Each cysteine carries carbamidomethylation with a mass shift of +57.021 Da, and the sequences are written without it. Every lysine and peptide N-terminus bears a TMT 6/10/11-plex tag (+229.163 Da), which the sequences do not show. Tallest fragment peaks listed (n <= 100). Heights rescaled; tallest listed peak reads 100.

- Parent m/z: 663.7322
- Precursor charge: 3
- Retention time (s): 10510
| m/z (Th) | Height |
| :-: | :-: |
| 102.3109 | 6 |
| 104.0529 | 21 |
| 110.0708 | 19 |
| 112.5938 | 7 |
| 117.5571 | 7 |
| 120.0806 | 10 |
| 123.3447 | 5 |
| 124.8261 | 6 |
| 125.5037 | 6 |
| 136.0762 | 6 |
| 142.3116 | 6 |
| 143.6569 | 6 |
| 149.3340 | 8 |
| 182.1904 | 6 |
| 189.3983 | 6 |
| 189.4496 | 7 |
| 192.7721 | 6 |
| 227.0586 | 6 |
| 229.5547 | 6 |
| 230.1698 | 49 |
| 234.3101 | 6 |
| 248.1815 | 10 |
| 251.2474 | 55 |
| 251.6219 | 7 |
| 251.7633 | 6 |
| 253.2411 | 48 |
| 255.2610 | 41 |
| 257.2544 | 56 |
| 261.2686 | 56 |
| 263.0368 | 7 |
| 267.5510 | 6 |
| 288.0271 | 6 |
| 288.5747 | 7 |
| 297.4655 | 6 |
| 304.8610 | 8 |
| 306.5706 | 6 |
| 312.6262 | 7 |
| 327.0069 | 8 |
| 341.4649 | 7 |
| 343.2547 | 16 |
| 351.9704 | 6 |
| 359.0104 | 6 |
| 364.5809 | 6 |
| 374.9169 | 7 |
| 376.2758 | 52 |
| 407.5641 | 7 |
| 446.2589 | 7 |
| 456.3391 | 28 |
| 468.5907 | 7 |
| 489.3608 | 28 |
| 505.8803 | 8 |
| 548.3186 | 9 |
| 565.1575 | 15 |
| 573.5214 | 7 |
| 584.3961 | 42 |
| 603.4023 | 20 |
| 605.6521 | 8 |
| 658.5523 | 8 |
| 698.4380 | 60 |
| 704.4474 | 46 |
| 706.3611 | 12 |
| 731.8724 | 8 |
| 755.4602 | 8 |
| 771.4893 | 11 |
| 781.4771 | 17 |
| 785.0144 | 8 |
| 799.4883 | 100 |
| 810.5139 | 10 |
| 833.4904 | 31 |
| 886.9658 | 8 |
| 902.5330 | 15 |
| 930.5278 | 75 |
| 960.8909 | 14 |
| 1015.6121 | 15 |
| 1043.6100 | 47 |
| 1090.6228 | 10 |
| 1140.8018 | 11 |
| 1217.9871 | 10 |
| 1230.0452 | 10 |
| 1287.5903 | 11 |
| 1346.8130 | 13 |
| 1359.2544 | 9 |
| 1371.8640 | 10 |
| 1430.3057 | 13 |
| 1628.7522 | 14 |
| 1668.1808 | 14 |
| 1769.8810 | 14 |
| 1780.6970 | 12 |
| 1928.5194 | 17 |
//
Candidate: LLQNTMLIETNLK
How sure: 0.99
Molecular formula: C83[13C]8H159N19[15N]2O25S
Monoisotopic mass: 1988.1746 Da
Mass error: +0.1 ppm
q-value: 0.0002
Stretches of unproven order: none
Annotated peaks:
m/z 376.2758: y1 +K
m/z 489.3608: y2 +L
m/z 603.4023: y3 +N
m/z 704.4474: y4 +T
m/z 833.4904: y5 +E
m/z 343.2547: b1 +L
m/z 456.3391: b2 +L
m/z 584.3961: b3 +Q
m/z 698.4380: b4 +N
m/z 799.4883: b5 +T
m/z 930.5278: b6 +M
m/z 1043.6100: b7 +L
m/z 781.4771: b5-H2O
m/z 771.4893: a5
m/z 902.5330: a6
m/z 1015.6121: a7
m/z 104.0529: M immonium
m/z 230.1698: whole tag

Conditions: The material is from Mytilus galloprovincialis. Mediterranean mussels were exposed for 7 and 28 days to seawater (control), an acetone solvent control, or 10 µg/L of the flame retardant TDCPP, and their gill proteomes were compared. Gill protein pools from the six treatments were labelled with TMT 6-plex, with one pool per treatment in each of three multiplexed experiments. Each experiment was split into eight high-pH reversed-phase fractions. Sample details: run type: fraction series; material: gills; mixed conditions: control, solvent control (acetone) and TDCPP 10 µg/L at 7 and 28 days; extract: high pH reversed-phase peptide fraction; fraction: fraction 7. The protease used was trypsin. Acquired on LTQ Orbitrap Elite.